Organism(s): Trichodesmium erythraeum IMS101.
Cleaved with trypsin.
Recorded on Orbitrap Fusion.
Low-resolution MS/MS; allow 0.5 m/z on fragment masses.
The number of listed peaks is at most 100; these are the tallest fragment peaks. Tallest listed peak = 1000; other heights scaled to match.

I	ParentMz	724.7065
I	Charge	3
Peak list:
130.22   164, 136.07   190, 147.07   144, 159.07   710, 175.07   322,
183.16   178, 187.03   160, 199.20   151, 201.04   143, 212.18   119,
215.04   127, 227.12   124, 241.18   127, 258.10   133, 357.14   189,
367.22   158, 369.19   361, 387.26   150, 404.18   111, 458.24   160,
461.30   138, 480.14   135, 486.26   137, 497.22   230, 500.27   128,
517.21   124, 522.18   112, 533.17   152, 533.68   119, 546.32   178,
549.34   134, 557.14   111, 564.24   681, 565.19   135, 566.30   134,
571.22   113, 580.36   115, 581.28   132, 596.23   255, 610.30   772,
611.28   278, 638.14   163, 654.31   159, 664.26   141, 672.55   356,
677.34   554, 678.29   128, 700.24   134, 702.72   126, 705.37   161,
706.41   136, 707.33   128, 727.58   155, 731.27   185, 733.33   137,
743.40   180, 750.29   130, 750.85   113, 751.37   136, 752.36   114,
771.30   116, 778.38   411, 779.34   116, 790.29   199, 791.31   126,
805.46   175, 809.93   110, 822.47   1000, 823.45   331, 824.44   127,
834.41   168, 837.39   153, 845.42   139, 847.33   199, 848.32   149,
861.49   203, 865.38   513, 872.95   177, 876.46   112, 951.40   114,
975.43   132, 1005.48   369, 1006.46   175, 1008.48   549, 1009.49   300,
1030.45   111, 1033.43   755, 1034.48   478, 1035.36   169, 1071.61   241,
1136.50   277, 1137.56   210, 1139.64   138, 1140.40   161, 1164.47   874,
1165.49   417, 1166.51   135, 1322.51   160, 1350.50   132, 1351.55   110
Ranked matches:
1) SREIYESPAMWVLIQGHR - secure, 99%
Chemical formula: C97H150N28O27S
Monoisotopic mass: 2171.0946 Da
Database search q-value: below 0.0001
Protein's organism: Trichodesmium erythraeum
Order not fixed by the main ion series: S1-E3, Y5-E6, P8-A9, V12-L13, G16-H17
Marked peaks: 175.07: y1, 369.19: y3, 497.22: y4, 610.30: y5, 822.47: y7, 1008.48: y8, 1139.64: y9, 654.31: y11++, 187.03: b3++, 486.26: b4, 778.38: b6, 865.38: b7, 1033.43: b9, 517.21: b9++, 1164.47: b10, 1350.50: b11, 705.37: y6-H2O, 805.46: y7-NH3, 227.12: b2-NH3, 847.33: b7-H2O, 458.24: a4, 837.39: a7, 136.07: imm Y, 159.07: imm W, 611.28: y5 isotope, 779.34: b6 isotope, 823.45: y7 isotope, 1009.49: y8 isotope, 1034.48: b9 isotope, 1165.49: b10 isotope, 1351.55: b11 isotope